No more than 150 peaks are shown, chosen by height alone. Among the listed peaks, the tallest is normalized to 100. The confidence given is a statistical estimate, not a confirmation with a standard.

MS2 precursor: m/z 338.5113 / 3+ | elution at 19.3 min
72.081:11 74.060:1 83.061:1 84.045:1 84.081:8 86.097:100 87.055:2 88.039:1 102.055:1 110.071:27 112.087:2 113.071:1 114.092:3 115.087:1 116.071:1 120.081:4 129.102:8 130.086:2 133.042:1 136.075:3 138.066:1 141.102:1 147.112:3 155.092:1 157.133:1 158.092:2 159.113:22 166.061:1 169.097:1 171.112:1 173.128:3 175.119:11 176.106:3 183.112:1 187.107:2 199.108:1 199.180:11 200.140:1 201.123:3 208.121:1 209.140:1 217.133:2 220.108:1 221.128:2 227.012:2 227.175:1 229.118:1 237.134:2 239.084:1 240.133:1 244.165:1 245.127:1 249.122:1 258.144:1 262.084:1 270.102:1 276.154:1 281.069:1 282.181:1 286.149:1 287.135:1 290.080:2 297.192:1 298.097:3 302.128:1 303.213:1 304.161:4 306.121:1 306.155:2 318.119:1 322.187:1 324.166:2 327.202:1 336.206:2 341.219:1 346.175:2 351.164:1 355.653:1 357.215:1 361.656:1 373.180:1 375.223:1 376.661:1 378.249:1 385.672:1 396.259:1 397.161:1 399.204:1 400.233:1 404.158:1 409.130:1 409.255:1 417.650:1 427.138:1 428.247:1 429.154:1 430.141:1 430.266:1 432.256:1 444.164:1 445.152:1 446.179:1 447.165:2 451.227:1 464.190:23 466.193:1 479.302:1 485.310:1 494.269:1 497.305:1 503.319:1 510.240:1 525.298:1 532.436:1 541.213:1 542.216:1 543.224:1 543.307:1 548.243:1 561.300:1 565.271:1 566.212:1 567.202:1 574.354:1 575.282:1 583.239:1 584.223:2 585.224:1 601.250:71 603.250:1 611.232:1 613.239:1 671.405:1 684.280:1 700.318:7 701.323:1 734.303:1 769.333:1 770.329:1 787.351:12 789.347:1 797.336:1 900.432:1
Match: LISVHC[+57.0215]ER
Match confidence: 99%
Next best: none
Mods: carbamidomethylation on C6 | Error: -0.3 ppm | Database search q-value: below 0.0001 | Observed mass: 1012.512 Da | Order taken from the database: none
Marked peaks: 86.10 (imm(L/I)) | 601.25 (y4+) | 110.07 (imm(H)) | 464.19 (y3+) | 159.11 (SV-CO internal) | 787.35 (y6+) | 175.12 (y1+) | 72.08 (imm(V)) | 199.18 (a2+) | 700.32 (y5+) | 304.16 (y2+) | 298.10 (HC[+57.0215] internal) | 201.12 (IS internal) | 173.13 (IS-CO internal) | 447.17 (y3-NH3+) | 584.22 (y4-NH3+) | 306.16 (SVH-H2O internal) | 324.17 (SVH internal) | 112.09 (imm(R-NH3)) | 237.13 (VH internal) | 187.11 (SV internal) | 158.09 (y1-NH3+) | 290.08 (C[+57.0215]E internal) | 84.05 (imm(E-H2O)) | 183.11 (IS-H2O internal) | 427.14 (HC[+57.0215]E internal) | 169.10 (SV-H2O internal) | 769.33 (y6-H2O+) | 227.18 (b2+) | 133.04 (imm(C(cam))) | 409.13 (HC[+57.0215]E-H2O internal) | 262.08 (C[+57.0215]E-CO internal) | 102.06 (imm(E)) | 209.14 (VH-CO internal) | 583.24 (y4-H2O+) | 900.43 (y7+) | 287.14 (y2-NH3+) | 286.15 (y2-H2O+) | 270.10 (HC[+57.0215]-CO internal) | 446.18 (y3-H2O+) | 701.32 (y5+ isotope) | 585.22 (y4-NH3+ isotope)

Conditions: Sample species: Schistosoma mansoni. Sample details: material: male head; time: adult, 45 days after mouse infection; sex: male. Proteins were cut into peptides with trypsin.